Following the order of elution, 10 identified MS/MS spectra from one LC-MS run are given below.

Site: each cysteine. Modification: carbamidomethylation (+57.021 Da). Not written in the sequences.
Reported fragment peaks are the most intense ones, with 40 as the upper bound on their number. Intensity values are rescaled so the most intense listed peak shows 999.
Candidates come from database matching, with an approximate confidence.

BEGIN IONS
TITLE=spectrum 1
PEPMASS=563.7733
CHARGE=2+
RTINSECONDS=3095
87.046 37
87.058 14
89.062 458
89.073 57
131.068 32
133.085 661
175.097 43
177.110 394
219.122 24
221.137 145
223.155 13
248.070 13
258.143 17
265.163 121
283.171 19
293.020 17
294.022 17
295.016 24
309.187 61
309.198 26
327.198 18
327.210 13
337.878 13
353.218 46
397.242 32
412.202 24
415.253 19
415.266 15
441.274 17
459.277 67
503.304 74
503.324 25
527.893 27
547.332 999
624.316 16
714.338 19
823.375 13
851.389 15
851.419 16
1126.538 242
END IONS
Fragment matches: y6 624.316; b2 +SC 248.070; b7 714.338; b8 +H 851.389; y2-H2O 258.143; precursor 1126.538
Peptide: SCVRPGGHEK
Match probability: 0.90
Elemental formula: C45H75N17O15S
Measured neutral mass: 1125.532 Da
Order taken from the database: S1-C2, V3-R4, P5-G7, E9-K10

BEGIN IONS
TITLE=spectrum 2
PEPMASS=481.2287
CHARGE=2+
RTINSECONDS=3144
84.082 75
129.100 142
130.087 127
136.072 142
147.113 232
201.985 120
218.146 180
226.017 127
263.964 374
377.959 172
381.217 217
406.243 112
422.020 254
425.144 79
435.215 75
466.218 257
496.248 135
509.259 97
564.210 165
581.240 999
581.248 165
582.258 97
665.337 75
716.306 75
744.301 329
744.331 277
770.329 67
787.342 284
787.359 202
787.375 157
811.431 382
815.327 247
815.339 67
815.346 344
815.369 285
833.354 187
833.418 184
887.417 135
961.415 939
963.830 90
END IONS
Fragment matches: y1 +K 147.113; y2 +A 218.146; y3 +Y 381.217; y4 +D 496.248; b4 466.218; b5 +D 581.240; b6 +Y 744.301; b7 +A 815.346; y1-NH3 130.087; y7-H2O 787.342; b5-NH3 564.210; internal HGDD 425.144; Imm-K-NH3 84.082
Peptide: RHGDDYAK
Match probability: 0.90
Elemental formula: C40H60N14O14
Source protein: UPF0174 protein HP_1588 (HP_1588, O26107)
Residues: 49-56
Measured neutral mass: 960.443 Da
Order taken from the database: R1-D4

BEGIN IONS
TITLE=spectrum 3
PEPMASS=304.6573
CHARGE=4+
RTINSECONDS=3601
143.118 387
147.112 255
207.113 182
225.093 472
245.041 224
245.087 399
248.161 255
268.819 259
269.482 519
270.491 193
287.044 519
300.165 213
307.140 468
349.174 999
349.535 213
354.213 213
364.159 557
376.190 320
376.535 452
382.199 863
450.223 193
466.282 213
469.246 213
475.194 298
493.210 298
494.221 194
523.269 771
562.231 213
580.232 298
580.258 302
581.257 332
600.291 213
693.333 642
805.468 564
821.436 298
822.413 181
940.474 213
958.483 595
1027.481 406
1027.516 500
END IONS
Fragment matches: y1 +K 147.112; y2 +C 307.140; y3 +G 364.159; y4 +E 493.210; y5 +S 580.232; y6 +I 693.333; y8 +HK 958.483; y9^2 +S 523.269; y9^3 349.174; y10^3 +V 382.199; y4-H2O 475.194; y5-H2O 562.231; y8-H2O 940.474; y9-H2O 1027.516; a2 143.118
Peptide: AVSHKISEGCK
Match probability: 0.99
Elemental formula: C50H86N16O17S
Source protein: Co-chaperonin GroES (groES, P0A0R3)
Residues: 42-52
Measured neutral mass: 1214.600 Da
Order taken from the database: H4-K5

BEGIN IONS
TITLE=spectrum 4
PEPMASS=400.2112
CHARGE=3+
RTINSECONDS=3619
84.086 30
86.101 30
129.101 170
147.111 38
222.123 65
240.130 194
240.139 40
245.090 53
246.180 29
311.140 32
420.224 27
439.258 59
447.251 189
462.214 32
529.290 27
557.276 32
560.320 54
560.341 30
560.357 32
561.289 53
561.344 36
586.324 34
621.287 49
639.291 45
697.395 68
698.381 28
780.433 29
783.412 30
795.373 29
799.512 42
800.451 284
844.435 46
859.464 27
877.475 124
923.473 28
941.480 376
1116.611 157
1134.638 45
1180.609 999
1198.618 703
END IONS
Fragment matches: y1 +K 147.111; y2 +V 246.180; y4 +SN 447.251; y5 +I 560.341; y6 +H 697.395; y7 +M(ox) 844.435; y8 +P 941.480; b5 639.291; y1-H2O 129.101; y7-CH4SO 780.433; y8-H2O 923.473; b2-H2O 240.130; b5-H2O 621.287; b5-H2O^2 311.140; precursor 1198.618
Peptide: EKPM(ox)HISNVK
Match probability: 0.99
Elemental formula: C51H87N15O16S
Source protein: Large ribosomal subunit protein uL24 (rplX, P56049)
Residues: 62-71
Measured neutral mass: 1197.612 Da
Order taken from the database: E1-K2, S7-N8

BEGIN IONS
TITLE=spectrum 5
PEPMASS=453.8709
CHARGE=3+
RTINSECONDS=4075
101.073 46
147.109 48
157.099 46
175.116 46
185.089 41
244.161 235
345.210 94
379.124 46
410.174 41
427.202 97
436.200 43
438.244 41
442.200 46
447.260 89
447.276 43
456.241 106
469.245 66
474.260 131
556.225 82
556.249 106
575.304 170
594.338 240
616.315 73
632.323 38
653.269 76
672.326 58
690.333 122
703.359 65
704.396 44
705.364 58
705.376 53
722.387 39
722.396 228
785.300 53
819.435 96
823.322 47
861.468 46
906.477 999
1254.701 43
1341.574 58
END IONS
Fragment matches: y2 +PK 244.161; y3 +T 345.210; y4 +E 474.260; y5 +T 575.304; y6 +D 690.333; b4 427.202; b5 +E 556.225; b7 +ND 785.300; y4-H2O 456.241; y6-H2O 672.326; b4-NH3 410.174
Peptide: TPNNENDTETPK
Match probability: 0.99
Elemental formula: C54H86N16O25
Measured neutral mass: 1358.591 Da
Order taken from the database: T1-N4, P11-K12

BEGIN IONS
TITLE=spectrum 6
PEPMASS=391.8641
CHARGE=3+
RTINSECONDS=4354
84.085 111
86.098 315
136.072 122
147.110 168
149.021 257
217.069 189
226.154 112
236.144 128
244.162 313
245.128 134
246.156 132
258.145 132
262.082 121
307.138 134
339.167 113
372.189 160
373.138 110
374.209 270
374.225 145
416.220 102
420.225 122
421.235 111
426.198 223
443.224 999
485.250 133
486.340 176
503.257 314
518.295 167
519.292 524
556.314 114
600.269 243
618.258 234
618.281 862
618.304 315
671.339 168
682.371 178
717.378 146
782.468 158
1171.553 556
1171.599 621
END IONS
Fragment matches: y2 +AR 246.156; y3 +Q 374.209; y4 +E 503.257; y5 +D 618.281; b2 +KE 258.145; b3 +N 372.189; b4 +A 443.224; b5 +I 556.314; b6 +D 671.339; y4-H2O 485.250; y5-H2O 600.269; b4-NH3 426.198; internal DEQ 373.138; Imm-L/I 86.098
Peptide: KENAIDEQAR
Match probability: 0.99
Elemental formula: C47H80N16O19
Measured neutral mass: 1172.570 Da
Order taken from the database: K1-E2, A9-R10

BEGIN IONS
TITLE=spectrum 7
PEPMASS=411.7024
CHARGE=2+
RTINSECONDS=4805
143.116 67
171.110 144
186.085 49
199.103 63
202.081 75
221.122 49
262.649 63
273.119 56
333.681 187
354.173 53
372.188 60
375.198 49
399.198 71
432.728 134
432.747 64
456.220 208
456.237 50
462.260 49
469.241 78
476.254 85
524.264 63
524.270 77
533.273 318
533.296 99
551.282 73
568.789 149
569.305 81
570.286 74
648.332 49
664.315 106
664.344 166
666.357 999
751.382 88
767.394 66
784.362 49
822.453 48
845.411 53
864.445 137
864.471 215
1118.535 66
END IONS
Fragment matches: y4 462.260; y5 +A 533.296; y6 +M 664.344
Peptide: ASMAEVSK
Match probability: 0.90
Elemental formula: C33H59N9O13S
Measured neutral mass: 821.390 Da
Order taken from the database: A1-S2, E5-K8
Probably co-isolated: VANSPTPIGHDK (3+, m/z 412.55): b4 372.188; y3 399.198; y4 456.220; b5 469.241; y5 569.305; b6 570.286; y6 666.357

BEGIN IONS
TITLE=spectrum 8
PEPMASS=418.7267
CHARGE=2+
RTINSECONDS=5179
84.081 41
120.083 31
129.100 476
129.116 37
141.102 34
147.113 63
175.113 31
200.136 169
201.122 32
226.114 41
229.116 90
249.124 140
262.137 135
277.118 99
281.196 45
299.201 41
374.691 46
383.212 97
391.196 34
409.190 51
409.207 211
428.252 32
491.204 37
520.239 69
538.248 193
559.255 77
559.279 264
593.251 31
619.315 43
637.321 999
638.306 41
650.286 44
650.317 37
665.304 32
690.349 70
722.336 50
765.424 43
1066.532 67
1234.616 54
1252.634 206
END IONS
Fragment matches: y1 +K 147.113; y2 +D 262.137; y3 +F 409.207; y4 +E 538.248; y5 +V 637.321; y6 +K 765.424; y6^2 383.212; b2 +AK 200.136; b4 +VE 428.252; b6 +FD 690.349; y3-H2O 391.196; y4-H2O 520.239; y5-H2O 619.315; y6-NH3^2 374.691; b3-H2O 281.196; internal EF-CO 249.124; internal EF 277.118; Imm-K-NH3 84.081; Imm-F 120.083
Peptide: AKVEFDK
Match probability: 0.99
Elemental formula: C38H61N9O12
Measured neutral mass: 835.439 Da
Order taken from the database: none

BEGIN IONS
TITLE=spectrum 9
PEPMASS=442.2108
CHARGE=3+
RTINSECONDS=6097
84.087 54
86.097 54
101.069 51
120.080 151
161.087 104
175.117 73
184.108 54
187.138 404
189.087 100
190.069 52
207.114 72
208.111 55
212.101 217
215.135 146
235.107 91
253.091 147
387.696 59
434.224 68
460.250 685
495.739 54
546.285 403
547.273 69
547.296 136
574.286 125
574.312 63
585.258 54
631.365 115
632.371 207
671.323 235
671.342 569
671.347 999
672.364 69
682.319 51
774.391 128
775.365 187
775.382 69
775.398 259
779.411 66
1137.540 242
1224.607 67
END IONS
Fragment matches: y1 +R 175.117; y4 +PHH 546.285; y6 +PM 774.391; y6^2 387.696; b2 +TS 189.087; Imm-F 120.080
Peptide: TSFSQPMPHHR
Match probability: 0.90
Elemental formula: C57H85N19O16S
Source protein: Uncharacterized aminotransferase HP_0736 (HP_0736, O25436)
Residues: 17-27
Measured neutral mass: 1323.611 Da
Order taken from the database: T1-S2, F3-Q5, P6-M7, P8-H10

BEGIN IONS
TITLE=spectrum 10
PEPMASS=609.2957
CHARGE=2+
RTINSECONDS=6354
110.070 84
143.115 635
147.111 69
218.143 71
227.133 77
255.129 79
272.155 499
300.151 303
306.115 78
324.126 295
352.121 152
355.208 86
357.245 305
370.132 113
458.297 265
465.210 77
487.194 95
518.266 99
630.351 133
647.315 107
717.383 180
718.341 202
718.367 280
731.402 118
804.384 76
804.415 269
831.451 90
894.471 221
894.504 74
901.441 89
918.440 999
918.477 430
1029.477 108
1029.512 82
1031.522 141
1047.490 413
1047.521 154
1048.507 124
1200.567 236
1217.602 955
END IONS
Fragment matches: y1 +K 147.111; y7 731.402; y8 +Y 894.471; y9 +H 1031.522; b3 +DAH 324.126; b4 +Y 487.194; b3-H2O 306.115; Imm-H 110.070
Peptide: DAHYLNTANAK
Match probability: 0.90
Elemental formula: C52H80N16O18
Measured neutral mass: 1216.577 Da
Order taken from the database: D1-A2, L5-A10

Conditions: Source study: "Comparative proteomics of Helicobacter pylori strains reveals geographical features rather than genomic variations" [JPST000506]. The sample: organism: Helicobacter pylori. Protease: trypsin.